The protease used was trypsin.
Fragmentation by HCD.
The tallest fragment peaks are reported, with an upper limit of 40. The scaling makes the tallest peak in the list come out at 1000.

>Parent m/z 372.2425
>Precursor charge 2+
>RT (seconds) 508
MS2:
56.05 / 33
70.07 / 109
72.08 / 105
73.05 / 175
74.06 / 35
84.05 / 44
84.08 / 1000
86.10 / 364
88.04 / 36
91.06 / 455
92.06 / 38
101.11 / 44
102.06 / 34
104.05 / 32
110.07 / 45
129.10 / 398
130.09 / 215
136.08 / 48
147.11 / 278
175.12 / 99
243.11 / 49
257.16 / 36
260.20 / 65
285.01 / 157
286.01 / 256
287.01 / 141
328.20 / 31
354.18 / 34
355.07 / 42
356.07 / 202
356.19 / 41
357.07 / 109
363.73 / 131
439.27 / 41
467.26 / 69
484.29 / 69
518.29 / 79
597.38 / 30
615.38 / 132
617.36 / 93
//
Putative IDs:
#1 KGQGLIK - probable
Modified residues: none | Chemical formula: C33H62N10O9 | Monoisotopic mass: 742.4701 Da | Intensity explained: 55% | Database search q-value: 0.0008 | Observed mass: 742.470 Da | Order not fixed by the main ion series: G2-L5
Peak labels:
y1: 147.11
y2: 260.20
y6: 615.38
b5: 484.29
b6: 597.38
y1-H2O: 129.10
y1-NH3: 130.09
b4-NH3: 354.18
b5-NH3: 467.26
a1: 101.11
prec-NH3²⁺: 363.73
internal GQG: 243.11
internal GQGL: 356.19
imm. Q-NH3: 84.05
imm. K-NH3: 84.08
imm. L/I: 86.10